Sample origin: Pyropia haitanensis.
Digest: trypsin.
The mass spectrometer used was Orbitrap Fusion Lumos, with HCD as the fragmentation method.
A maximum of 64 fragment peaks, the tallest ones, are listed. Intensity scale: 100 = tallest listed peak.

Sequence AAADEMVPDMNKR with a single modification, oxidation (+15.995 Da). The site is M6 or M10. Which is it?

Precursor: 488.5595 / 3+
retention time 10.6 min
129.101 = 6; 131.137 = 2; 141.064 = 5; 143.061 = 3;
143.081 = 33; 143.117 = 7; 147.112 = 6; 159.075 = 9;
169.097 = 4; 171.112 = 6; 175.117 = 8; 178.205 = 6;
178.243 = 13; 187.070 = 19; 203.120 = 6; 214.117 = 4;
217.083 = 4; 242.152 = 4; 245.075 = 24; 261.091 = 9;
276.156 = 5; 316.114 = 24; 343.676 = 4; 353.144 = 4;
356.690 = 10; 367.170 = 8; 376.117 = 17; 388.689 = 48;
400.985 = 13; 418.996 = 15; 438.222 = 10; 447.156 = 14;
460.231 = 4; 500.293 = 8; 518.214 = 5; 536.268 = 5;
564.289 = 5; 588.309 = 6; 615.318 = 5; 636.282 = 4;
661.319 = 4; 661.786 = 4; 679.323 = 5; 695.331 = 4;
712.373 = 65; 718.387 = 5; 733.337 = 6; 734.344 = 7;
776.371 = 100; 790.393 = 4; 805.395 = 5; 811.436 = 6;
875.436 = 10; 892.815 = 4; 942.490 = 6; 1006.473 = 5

Judged by y_6^2 at 388.689, y_7^2 at 438.222 and y_6 at 776.371, the fit is to M10 and not to M6. The site is M10: AAADEMVPDM(ox)NKR.

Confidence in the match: firm
Peaks accounted for: 175.117 = y_1 | 564.289 = y_4 | 679.323 = y_5 | 776.371 = y_6 | 388.689 = y_6^2 | 875.436 = y_7 | 438.222 = y_7^2 | 1006.473 = y_8 | 143.081 = b_2 | 214.117 = b_3 | 500.293 = y_4-CH4SO | 615.318 = y_5-CH4SO | 712.373 = y_6-CH4SO | 356.690 = y_6-CH4SO^2 | 811.436 = y_7-CH4SO | 316.114 = internal-ADE | 376.117 = internal-DEM | 447.156 = internal-ADEM